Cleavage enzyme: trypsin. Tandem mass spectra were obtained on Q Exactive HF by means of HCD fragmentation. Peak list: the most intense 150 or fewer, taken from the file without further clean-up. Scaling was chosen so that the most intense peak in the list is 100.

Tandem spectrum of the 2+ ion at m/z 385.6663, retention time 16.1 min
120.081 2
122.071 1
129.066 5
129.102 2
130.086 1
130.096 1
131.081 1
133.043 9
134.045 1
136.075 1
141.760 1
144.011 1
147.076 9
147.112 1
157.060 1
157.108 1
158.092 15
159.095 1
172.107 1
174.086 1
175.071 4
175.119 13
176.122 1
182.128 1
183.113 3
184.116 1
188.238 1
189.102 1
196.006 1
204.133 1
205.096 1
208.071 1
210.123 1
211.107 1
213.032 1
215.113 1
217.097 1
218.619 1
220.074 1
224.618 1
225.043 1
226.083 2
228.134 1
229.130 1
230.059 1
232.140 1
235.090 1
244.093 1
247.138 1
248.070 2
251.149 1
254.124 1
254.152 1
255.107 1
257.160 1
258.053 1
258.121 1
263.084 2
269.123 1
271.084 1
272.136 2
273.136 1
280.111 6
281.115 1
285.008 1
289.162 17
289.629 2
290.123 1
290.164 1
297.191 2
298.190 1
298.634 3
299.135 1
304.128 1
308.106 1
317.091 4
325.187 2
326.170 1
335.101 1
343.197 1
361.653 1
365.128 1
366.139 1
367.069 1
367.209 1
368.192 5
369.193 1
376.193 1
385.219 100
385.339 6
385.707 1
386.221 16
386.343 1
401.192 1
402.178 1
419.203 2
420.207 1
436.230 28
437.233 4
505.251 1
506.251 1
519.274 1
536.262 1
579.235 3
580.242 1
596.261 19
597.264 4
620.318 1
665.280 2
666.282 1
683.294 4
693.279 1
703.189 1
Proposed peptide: SSC(cam)FGGR, probability 99%
PTMs: carbamidomethylation on C3
Elemental formula: C30H47N11O11S
Monoisotopic mass: 769.3177 Da
Explained intensity: 48%
Backbone bonds with an ion: 6 of 6
From protein: Natriuretic peptides A (NPPA, P01160)
Protein's organism: Homo sapiens
Stretches of unproven order: none
Matched peaks: {"175.119": "y1", "232.140": "y2", "289.162": "y3", "436.230": "y4", "218.619": "y4++", "596.261": "y5", "298.634": "y5++", "683.294": "y6", "175.071": "b2", "335.101": "b3", "157.108": "y1-H2O", "158.092": "y1-NH3", "215.113": "y2-NH3", "272.136": "y3-NH3", "419.203": "y4-NH3", "579.235": "y5-NH3", "290.123": "y5-NH3++", "665.280": "y6-H2O", "157.060": "b2-H2O", "317.091": "b3-H2O", "147.076": "a2", "205.096": "int. FG", "220.074": "int. SC(cam)-CO", "230.059": "int. SC(cam)-H2O", "248.070": "int. SC(cam)", "280.111": "int. C(cam)F-CO", "308.106": "int. C(cam)F", "365.128": "int. C(cam)FG", "120.081": "imm. F", "133.043": "imm. C(cam)", "134.045": "imm. C(cam) M+1", "159.095": "y1-NH3 M+1", "176.122": "y1 M+1", "273.136": "y3-NH3 M+1", "281.115": "int. C(cam)F-CO M+1", "290.164": "y3 M+1", "299.135": "y5++ M+1", "420.207": "y4-NH3 M+1", "437.233": "y4 M+1", "580.242": "y5-NH3 M+1", "597.264": "y5 M+1", "666.282": "y6-H2O M+1"}